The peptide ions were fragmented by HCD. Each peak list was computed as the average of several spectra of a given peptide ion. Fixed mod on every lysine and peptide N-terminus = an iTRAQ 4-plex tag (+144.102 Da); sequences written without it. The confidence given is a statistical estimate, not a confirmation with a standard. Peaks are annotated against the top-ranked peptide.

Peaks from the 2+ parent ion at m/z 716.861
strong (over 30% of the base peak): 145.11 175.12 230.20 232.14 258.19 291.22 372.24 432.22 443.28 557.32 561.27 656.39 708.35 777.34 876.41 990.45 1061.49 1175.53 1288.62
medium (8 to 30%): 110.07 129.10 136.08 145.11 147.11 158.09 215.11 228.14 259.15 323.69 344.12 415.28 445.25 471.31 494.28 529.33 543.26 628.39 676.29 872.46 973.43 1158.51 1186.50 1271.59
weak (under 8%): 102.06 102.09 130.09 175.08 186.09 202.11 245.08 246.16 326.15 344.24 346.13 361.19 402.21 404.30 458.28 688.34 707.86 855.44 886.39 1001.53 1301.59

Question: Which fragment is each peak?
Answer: 175.12 is y1 +R | 232.14 is y2 +G | 361.19 is y3 +E | 432.22 is y4 +A | 561.27 is y5 +E | 676.29 is y6 +D | 777.34 is y7 +T | 876.41 is y8 +V | 990.45 is y9 +N | 1061.49 is y10 +A | 1175.53 is y11 +N | 258.19 is b1 +L | 372.24 is b2 +N | 443.28 is b3 +A | 557.32 is b4 +N | 656.39 is b5 +V | 872.46 is b7 +TD | 158.09 is y1-NH3 | 215.11 is y2-NH3 | 543.26 is y5-H2O | 973.43 is y9-NH3 | 1158.51 is y11-NH3 | 855.44 is b7-NH3 | 230.20 is a1 | 344.24 is a2 | 415.28 is a3 | 529.33 is a4 | 628.39 is a5 | 707.86 is prec-H2O^2 | 708.35 is prec-NH3^2 | 186.09 is internal-NA | 245.08 is internal-DE | 346.13 is internal-TDE | 102.06 is imm E | 145.11 is tag ion

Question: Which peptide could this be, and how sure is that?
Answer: {"LNANVTDEAEGR": "99%"}

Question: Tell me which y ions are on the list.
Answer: y1, y2, y3, y4, y5, y6, y7, y8, y9, y10 and y11.

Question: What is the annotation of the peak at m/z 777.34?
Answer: The m/z 777.34 peak is y7, meaning the last 7 residues (TDEAEGR), charge 1+.

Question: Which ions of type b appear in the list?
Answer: b1, b2, b3, b4, b5 and b7.